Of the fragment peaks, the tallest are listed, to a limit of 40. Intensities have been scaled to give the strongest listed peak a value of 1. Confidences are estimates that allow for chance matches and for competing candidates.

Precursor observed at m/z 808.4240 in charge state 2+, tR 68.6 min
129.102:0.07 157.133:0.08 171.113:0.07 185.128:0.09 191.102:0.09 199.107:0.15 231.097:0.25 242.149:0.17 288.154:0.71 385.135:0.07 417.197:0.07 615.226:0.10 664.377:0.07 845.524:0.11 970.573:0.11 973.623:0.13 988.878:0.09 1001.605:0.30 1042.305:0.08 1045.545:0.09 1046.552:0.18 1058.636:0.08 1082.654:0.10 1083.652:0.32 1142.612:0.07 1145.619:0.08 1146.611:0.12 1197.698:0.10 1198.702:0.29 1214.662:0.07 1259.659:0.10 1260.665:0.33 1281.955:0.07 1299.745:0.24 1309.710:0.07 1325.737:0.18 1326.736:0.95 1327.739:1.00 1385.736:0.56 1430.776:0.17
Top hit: YVSLRILGVGPDDPD, probability 0.90
PTMs: none | Mass error: +5.0 ppm | From protein: Lanosterol synthase (LSS, P84466) | Protein positions: 158-172
Fragment ions: y2 231.097 | y6 615.226 | b7 845.524 | b9 1001.605 | b10 1058.636 | b13 1385.736 | a9 973.623

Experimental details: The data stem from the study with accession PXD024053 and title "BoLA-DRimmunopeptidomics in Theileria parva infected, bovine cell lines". The sample comes from Bos taurus. Digestion: none; peptides measured without protease treatment.